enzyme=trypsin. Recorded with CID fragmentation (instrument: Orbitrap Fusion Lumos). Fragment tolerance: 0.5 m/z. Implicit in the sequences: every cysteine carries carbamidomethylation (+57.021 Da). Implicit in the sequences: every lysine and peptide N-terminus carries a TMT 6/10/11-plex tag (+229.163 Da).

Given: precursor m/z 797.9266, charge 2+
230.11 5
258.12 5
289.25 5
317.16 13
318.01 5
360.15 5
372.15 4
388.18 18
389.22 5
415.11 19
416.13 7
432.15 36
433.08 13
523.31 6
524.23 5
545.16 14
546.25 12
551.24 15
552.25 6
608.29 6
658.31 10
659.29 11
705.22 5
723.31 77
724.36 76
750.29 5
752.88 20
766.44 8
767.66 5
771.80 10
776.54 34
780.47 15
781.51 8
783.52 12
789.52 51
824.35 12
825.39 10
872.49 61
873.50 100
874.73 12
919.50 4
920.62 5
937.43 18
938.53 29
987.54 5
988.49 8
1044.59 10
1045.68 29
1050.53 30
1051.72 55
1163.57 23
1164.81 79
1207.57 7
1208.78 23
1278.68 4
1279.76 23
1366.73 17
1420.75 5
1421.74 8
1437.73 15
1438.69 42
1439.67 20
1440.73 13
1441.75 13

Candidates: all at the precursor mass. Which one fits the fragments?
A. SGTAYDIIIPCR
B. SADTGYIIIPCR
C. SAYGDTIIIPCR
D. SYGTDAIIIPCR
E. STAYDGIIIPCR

C

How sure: 0.99
Annotation: [(723.31, "b5"), (872.49, "y7"), (432.15, "y3"), (1050.53, "b8"), (1163.57, "b9"), (415.11, "y3-NH3"), (388.18, "b2"), (937.43, "b7"), (551.24, "b3"), (545.16, "y4"), (317.16, "b1"), (433.08, "y3 M+1"), (824.35, "b6"), (658.31, "y5"), (1044.59, "y9"), (416.13, "y3-NH3 M+1"), (1207.57, "y10"), (552.25, "b3 M+1"), (523.31, "a3"), (608.29, "b4"), (389.22, "b2 M+1"), (705.22, "b5-H2O"), (360.15, "a2"), (987.54, "y8"), (1420.75, "b11"), (289.25, "a1"), (919.50, "b7-H2O"), (1278.68, "y11")]